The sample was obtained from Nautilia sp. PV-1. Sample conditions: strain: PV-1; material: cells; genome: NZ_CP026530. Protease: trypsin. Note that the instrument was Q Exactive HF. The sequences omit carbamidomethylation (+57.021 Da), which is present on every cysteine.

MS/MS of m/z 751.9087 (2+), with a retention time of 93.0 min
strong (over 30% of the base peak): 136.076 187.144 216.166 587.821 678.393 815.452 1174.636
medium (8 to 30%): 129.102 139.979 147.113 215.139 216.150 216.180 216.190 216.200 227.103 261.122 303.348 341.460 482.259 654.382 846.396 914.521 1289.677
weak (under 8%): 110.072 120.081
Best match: TLNPYVHGGILYR [0.90]
Modified residues: none; Chemical formula: C70H107N19O18; Calculated monoisotopic mass: 1501.8041 Da; Matched intensity: 65%; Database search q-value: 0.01; Neutral mass: 1501.803 Da; Order taken from the database: T1-L2, P4-Y5, G8-R13
Peaks accounted for: 678.393 = y6; 815.452 = y7; 914.521 = y8; 1174.636 = y10; 587.821 = y10^2; 215.139 = b2; 187.144 = a2; 261.122 = internal PY; 110.072 = imm H; 136.076 = imm Y